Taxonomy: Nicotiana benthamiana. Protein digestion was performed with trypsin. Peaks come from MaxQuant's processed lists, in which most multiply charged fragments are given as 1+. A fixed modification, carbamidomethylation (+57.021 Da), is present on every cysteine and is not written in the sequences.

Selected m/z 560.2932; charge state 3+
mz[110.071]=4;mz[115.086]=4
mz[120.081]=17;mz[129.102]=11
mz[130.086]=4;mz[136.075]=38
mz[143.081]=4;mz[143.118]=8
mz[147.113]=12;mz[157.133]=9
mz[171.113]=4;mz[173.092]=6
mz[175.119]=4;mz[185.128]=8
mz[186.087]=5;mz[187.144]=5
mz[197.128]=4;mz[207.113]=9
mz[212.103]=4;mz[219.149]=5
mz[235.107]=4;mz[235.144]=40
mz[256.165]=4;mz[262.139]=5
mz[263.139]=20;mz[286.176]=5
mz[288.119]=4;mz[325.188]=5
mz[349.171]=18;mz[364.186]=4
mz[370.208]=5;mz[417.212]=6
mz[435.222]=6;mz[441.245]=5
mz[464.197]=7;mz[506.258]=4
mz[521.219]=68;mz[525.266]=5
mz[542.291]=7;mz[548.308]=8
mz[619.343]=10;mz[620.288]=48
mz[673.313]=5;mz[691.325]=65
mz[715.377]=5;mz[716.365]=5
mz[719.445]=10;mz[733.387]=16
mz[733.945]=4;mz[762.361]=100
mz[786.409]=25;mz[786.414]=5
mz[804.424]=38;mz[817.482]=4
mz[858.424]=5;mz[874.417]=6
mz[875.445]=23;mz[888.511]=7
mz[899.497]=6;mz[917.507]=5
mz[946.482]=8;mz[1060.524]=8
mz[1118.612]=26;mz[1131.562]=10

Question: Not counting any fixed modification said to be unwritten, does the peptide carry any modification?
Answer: No, none.

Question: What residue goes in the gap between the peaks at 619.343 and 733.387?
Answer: For a gap of 114.044, the match is asparagine (N), with residue mass 114.043.

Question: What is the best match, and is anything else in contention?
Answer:
1) VYTAIANALAAVGDSDK (prob. 99%)

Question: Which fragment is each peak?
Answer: 762.361: y8 | 521.219: y5 | 691.325: y7 | 620.288: y6 | 235.144: a2 | 804.424: b8 | 136.075: imm Y | 875.445: y9 | 263.139: b2 | 349.171: y3 | 733.387: b7 | 147.113: y1 | 129.102: y1-H2O | 1131.562: y12 | 619.343: b6 | 157.133: internal AI-CO | 946.482: y10 | 185.128: internal AI | 1060.524: y11 | 143.118: internal AV-CO | 548.308: b5 | 464.197: y4 | 435.222: b4 | 417.212: b4-H2O | 899.497: b9-H2O | 173.092: internal TA | 186.087: internal AN | 262.139: y2 | 370.208: internal AIAN | 715.377: b7-H2O | 917.507: b9 | 286.176: internal TAI | 786.414: b8-H2O | 673.313: y7-H2O | 858.424: y9-NH3 | 716.365: b7-NH3 | 364.186: b3 | 171.113: internal AV | 115.086: internal AA-CO | 130.086: y1-NH3 | 256.165: internal AIA | 143.081: internal AA

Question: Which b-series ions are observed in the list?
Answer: b2, b3, b4, b5, b6, b7, b8 and b9.

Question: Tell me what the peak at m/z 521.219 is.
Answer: m/z 521.219 is labelled y5, which refers to the last 5 residues (GDSDK), charge 1+.